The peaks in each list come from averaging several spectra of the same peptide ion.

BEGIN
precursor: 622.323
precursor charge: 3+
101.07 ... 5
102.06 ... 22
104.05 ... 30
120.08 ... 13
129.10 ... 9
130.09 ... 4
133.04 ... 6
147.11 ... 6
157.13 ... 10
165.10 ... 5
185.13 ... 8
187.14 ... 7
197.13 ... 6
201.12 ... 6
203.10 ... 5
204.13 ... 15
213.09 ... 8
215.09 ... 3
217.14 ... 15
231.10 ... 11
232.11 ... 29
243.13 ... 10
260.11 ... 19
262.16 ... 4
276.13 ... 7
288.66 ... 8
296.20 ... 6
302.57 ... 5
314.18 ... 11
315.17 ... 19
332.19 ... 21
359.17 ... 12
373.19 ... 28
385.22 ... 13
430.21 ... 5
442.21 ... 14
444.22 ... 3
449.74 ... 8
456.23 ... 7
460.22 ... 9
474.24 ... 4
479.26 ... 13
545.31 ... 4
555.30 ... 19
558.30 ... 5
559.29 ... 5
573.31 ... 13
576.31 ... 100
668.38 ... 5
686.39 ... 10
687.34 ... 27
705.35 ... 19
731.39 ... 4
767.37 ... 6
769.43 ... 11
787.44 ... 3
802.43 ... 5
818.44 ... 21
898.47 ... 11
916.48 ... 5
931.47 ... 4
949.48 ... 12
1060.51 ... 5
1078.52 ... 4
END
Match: C(cam)VVTLLTEMLEPFQGK
Confidence in the match: very high, 99%
Other candidates: none close
PTMs: carbamidomethylation on C1; Molecular formula: C83H137N19O25S2; Cleavages seen: 14 of 15
Peak assignments: 576.31 [y5]; 104.05 [immonium M]; 232.11 [a2]; 373.19 [internal-PFQ]; 687.34 [y6-H2O]; 102.06 [immonium E]; 818.44 [y7]; 332.19 [y3]; 260.11 [b2]; 555.30 [b5-H2O]; 315.17 [y3-NH3]; 705.35 [y6]; 204.13 [y2]; 442.21 [b4-H2O]; 479.26 [y4]; 120.08 [immonium F]; 573.31 [b5]; 359.17 [b3]; 949.48 [y8]; 314.18 [y3-H2O]; 231.10 [internal-TE]; 769.43 [b7-H2O]; 898.47 [b8-H2O]; 243.13 [internal-LE]; 686.39 [b6]; 129.10 [y1-H2O]; 460.22 [b4]; 288.66 [y5²⁺]; 213.09 [internal-TE-H2O]; 276.13 [internal-FQ]; 147.11 [y1]; 201.12 [internal-VT]; 133.04 [a1]; 559.29 [y5-NH3]; 203.10 [internal-TE-CO]; 1060.51 [y9-H2O]; 101.07 [immonium Q]; 430.21 [internal-PFQG]; 668.38 [b6-H2O]; 916.48 [b8]; 1078.52 [y9]; 545.31 [a5]; 130.09 [y1-NH3]; 931.47 [y8-H2O]; 787.44 [b7]

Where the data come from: Species of origin: Escherichia coli. Fragmentation: HCD.